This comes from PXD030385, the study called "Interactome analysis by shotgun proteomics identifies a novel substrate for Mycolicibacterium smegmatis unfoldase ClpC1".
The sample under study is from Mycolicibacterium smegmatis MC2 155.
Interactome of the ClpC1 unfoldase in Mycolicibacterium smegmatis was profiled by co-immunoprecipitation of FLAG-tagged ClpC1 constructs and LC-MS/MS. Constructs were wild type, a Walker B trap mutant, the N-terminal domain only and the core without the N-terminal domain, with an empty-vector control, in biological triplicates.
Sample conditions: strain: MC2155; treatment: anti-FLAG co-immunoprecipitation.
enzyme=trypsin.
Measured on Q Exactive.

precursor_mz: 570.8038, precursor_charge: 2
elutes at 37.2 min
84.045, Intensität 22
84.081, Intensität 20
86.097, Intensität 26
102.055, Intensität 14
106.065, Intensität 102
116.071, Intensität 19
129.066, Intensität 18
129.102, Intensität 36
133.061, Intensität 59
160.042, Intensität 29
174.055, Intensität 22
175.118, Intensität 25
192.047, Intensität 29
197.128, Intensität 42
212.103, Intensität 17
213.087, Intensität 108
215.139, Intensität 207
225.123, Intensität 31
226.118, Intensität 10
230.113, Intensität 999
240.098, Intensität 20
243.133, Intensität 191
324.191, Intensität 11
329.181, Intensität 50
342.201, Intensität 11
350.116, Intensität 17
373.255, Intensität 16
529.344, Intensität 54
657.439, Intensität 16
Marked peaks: 175.118: y1 | 373.255: y3 | 529.344: y5 | 657.439: y6 | 240.098: b2 | 84.045: a1 | 212.103: a2 | 84.081: imm K-NH3 | 102.055: imm E
Match: [-17.0265]-QQEDKGVVVR - 0.90
Elemental formula: C48H81N15O17
Precursor mass error: -0.4 ppm
Bonds covered: 5 of 9
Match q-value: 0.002
From protein: Coproheme decarboxylase (chdC, A0QW25)
Position in protein: 45-54
Species: Mycolicibacterium smegmatis